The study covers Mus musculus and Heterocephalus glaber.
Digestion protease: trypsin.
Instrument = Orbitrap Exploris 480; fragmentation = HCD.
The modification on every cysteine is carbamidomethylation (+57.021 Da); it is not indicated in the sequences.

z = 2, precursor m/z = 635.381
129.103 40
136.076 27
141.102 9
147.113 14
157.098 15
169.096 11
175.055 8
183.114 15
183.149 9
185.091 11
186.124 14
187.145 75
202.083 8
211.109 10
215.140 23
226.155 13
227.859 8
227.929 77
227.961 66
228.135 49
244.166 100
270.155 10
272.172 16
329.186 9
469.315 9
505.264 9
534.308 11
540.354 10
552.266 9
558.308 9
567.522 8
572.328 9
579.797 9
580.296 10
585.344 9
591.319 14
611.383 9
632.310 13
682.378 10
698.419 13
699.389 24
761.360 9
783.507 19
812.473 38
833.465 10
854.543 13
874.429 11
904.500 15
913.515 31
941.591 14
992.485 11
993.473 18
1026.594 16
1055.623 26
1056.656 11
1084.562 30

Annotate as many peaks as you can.
- y1, 147.113
- y2, 244.166
- y7, 783.507
- y8, 854.543
- y9, 941.591
- y10, 1055.623
- b2, 215.140
- b3, 329.186
- b9, 913.515
- b10, 1026.594
- y1-H2O, 129.103
- y2-H2O, 226.155
- a2, 187.145
- NKLI internal, 469.315

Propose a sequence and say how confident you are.
TLNSAANKLIPK
Posterior probability: 0.99

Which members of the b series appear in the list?
b2, b3, b9 and b10.